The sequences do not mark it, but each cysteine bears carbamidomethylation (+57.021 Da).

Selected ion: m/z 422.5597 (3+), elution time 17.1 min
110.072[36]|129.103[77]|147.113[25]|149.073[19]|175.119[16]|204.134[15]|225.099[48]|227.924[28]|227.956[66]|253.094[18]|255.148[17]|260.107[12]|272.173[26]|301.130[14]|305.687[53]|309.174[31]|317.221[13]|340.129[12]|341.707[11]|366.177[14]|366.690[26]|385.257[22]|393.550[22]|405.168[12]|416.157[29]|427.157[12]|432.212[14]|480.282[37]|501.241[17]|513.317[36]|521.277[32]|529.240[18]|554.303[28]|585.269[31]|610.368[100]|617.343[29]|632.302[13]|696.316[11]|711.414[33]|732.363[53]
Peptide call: SHDSKTPQLPR
Certainty: very high
PTMs: none
Elemental formula: C53H88N18O18
Precursor error: +3.8 ppm
Share of listed intensity explained: 40%
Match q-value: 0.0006
Residues the ladder does not order: none
Marked peaks:
mz,ion
610.368,y5
305.687,y5++
225.099,b2
110.072,H immonium
513.317,y4
711.414,y6
272.173,y2
393.550,y10+++
385.257,y3
255.148,y2-NH3
175.119,y1
432.212,DSKT internal
340.129,b3
427.157,b4

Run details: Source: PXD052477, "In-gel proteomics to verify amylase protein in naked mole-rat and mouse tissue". Organisms in this study: Mus musculus and Heterocephalus glaber. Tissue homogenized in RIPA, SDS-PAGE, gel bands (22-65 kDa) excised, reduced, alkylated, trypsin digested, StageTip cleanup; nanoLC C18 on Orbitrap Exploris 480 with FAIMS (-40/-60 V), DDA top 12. Sample conditions: extract: in-gel tryptic digest. The peptides come from proteins digested with trypsin. Data were collected with HCD fragmentation on Orbitrap Exploris 480.